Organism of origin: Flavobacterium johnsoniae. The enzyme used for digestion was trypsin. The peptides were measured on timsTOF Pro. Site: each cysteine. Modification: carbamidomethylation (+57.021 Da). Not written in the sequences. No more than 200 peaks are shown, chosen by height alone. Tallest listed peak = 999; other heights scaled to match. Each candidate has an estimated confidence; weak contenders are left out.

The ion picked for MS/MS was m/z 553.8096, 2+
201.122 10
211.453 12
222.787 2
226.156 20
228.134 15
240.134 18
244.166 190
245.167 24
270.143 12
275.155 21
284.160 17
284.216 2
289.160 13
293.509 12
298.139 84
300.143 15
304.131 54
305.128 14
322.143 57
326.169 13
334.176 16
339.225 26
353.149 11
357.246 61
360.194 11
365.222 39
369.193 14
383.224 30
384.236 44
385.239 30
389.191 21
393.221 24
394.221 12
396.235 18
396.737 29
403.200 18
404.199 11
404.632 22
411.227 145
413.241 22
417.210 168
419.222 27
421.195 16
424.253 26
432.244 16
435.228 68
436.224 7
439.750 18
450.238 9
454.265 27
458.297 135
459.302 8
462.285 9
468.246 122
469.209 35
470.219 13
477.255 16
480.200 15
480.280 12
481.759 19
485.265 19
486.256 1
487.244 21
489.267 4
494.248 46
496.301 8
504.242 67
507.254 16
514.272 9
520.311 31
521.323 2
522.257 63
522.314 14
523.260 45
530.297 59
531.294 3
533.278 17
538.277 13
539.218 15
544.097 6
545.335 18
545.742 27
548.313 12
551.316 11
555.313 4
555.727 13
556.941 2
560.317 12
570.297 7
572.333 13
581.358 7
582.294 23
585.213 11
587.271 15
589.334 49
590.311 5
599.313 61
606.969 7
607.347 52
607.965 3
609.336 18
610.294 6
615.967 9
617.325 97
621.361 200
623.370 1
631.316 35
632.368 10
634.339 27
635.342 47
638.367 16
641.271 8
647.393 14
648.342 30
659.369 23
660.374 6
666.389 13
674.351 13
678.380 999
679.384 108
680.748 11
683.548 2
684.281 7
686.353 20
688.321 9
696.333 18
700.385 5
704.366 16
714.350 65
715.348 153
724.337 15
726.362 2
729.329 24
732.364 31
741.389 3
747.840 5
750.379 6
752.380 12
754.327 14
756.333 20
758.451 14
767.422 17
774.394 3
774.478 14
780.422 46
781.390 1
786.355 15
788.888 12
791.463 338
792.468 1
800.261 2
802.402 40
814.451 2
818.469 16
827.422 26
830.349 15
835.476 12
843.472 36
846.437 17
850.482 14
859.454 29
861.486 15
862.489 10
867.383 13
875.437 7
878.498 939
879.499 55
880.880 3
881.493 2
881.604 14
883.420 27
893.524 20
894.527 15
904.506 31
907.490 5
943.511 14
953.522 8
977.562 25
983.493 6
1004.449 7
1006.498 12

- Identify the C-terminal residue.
  K (lysine).

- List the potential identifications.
  EVSLGYTIPK [99%]

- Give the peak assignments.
  y2	244.166
y3	357.246
y4	458.297
y5	621.361
y6	678.380
y7	791.463
y7^2+	396.235
y8	878.498
y8^2+	439.750
y9	977.562
b5	486.256
y2-H2O	226.156
y9-H2O^2+	480.280
b3-H2O	298.139
b4-H2O	411.227
b5-H2O	468.246
b6-H2O	631.316
b7-H2O	732.364
a2	201.122
internal LGY	334.176
y2 iso1	245.167
y4 iso1	459.302
y6 iso1	679.384
y7 iso1	792.468
y8 iso1	879.499

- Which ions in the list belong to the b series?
  b5.

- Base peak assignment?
  m/z 678.380 is y6: the last 6 residues (GYTIPK), charge 1+.

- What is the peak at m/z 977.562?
  That's y9 at m/z 977.562, in other words the last 9 residues (VSLGYTIPK), charge 1+.